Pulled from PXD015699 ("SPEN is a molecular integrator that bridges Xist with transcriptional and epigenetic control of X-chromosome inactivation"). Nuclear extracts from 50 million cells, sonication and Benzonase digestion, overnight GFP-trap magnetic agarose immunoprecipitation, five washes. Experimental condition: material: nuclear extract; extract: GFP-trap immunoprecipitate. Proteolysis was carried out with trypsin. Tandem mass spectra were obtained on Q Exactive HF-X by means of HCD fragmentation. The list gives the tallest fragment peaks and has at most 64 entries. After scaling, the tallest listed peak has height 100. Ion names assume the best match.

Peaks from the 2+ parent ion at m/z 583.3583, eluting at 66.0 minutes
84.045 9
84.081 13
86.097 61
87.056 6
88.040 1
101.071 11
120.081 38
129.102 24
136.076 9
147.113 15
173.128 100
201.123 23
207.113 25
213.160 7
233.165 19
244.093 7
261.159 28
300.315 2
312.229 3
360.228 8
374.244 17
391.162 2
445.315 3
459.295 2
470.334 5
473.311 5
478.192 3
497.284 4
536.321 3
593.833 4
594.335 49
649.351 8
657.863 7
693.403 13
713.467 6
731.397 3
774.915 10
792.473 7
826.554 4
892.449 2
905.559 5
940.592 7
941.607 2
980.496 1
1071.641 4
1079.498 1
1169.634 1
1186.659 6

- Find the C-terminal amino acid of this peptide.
  Arginine, R.

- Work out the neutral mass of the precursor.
  Neutral mass = 2 × (m/z − 1.00728) = 1164.702 Da.

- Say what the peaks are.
  - 86.10: imm(L/I)
- 594.34: y5
- 120.08: imm(F)
- 261.16: b2
- 233.17: a2
- 374.24: b3
- 693.40: y6
- 101.07: imm(Q)
- 84.05: imm(Q-17)
- 360.23: int(FLV)
- 213.16: int(LV)
- 792.47: y7
- 473.31: b4
- 905.56: y8
- 497.28: y4
- 445.32: a4
- 312.23: int(LVV)
- 459.30: int(FLVV)

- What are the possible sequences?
  LFLVVPPPQR
How sure: almost certain, 99%
Probable co-eluting peptide: SLSFQDMNLSRPLLK/3 at m/z 583.65, with y1 147.11, b2 201.12, y4 470.33, y6 713.47, y7 826.55, y8 940.59, y9 1071.64, y10 1186.66